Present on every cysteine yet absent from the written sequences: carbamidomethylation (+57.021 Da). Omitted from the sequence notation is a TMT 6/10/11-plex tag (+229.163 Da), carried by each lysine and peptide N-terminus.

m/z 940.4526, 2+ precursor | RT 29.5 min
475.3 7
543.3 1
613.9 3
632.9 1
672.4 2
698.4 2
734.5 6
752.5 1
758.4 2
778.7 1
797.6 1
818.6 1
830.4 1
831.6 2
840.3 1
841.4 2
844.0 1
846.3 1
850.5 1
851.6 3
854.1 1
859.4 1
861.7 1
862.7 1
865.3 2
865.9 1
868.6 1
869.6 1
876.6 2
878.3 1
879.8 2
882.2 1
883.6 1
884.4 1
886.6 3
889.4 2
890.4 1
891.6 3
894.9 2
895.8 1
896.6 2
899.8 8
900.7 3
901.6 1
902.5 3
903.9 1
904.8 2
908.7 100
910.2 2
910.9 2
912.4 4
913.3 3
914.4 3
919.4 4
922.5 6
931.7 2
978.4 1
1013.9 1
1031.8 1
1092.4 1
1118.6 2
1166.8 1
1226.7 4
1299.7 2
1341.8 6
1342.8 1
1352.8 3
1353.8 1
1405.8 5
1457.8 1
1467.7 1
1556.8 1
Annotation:
| m/z | ion |
|---|---|
| 475.3 | y4 |
| 734.5 | a4 |
| 1405.8 | b10 |
| 902.5 | y8 |
| 1118.6 | y10 |
Suggested sequence: EM[Oxidation]QQSEAQIDTAQR, highly likely
Formula: C72[13C]4H127N22[15N]O30S
Precursor error: -2.0 ppm
Matched intensity: 9%
Backbone bonds with an ion: 3 of 13
Protein match: Probable ATP-dependent RNA helicase DDX27 (Ddx27, Q921N6)
Taxon: Mus musculus
Residues whose order the peaks leave open: E1-Q4, S5-E6, A7-D10, T11-R14

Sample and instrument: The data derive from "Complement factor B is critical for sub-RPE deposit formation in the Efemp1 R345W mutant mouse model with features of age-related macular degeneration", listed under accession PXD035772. Organism: Mus musculus. Enzyme: trypsin. The spectra come from Orbitrap Fusion Lumos, and fragmentation was by CID. Expect fragment mass errors of up to 0.5 m/z.